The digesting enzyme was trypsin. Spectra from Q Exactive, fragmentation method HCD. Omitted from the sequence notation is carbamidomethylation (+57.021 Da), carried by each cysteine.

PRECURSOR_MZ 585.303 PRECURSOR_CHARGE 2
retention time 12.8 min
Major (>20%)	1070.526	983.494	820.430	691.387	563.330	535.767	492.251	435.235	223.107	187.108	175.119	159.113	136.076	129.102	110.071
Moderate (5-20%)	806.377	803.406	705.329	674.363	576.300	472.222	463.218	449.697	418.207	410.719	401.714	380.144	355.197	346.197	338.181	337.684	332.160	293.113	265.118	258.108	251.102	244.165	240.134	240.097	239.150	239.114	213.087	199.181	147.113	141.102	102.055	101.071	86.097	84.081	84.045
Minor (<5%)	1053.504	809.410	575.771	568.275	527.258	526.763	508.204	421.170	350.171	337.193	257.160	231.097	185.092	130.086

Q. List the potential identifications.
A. VSYEQKPYR (prob. 99%)

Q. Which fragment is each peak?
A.
84.045 E-H2O immonium
84.081 K-NH3 immonium
101.071 Q immonium
102.055 E immonium
136.076 Y immonium
159.113 a2+
175.119 y1+
187.108 b2+
223.107 int SY-CO
240.097 int EQ-H2O
251.102 int SY
257.160 int QK
258.108 int EQ
265.118 int YE-CO
293.113 int YE
332.160 b3-H2O+
337.684 y5-NH3++
338.181 y2+
346.197 y5++
350.171 b3+
380.144 int SYE
401.714 y6-H2O++
410.719 y6++
418.207 y3-NH3+
421.170 int YEQ
435.235 y3+
492.251 y7++
508.204 int SYEQ
526.763 y8-H2O++
527.258 y8-NH3++
535.767 y8++
563.330 y4+
576.300 precursor-H2O++
674.363 y5-NH3+
691.387 y5+
803.406 y6-NH3+
820.430 y6+
983.494 y7+
1053.504 y8-NH3+
1070.526 y8+